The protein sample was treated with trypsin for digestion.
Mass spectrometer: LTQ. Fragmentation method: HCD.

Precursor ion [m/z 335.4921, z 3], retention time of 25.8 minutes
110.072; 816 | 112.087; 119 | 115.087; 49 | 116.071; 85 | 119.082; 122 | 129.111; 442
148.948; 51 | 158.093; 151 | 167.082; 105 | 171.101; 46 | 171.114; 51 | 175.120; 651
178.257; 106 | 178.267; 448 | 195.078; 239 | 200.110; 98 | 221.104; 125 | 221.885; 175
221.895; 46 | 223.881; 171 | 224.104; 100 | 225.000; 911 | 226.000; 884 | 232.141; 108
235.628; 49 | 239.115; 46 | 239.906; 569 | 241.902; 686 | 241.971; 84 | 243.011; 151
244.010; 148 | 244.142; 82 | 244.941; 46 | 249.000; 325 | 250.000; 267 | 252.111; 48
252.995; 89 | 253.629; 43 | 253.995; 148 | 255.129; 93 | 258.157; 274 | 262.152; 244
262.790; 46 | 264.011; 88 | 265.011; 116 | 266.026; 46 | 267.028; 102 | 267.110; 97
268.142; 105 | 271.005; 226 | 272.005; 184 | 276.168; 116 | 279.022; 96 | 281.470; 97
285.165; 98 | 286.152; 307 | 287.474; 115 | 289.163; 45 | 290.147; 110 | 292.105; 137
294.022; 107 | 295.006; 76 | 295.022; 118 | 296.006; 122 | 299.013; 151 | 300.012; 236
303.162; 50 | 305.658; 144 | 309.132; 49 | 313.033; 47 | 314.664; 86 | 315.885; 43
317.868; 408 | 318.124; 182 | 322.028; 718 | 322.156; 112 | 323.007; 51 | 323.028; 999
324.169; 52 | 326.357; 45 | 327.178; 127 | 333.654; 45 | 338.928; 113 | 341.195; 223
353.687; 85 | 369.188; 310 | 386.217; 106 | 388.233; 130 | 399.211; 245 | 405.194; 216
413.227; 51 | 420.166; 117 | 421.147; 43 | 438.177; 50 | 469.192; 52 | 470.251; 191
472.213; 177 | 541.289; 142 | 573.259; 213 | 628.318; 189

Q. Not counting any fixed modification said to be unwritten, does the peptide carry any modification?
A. Yes, it is modified: oxidation on M3.

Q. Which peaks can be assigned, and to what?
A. 110.072 -> H immonium, 112.087 -> R-NH3 immonium, 158.093 -> y1-NH3, 175.120 -> y1, 200.110 -> y3²⁺, 235.628 -> y4²⁺, 244.142 -> y2-H2O, 262.152 -> y2, 305.658 -> y6-H2O²⁺, 314.664 -> y6²⁺, 399.211 -> y3, 470.251 -> y4, 541.289 -> y5, 628.318 -> y6

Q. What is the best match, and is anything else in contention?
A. TQM(+15.99)SAAHSR [0.99]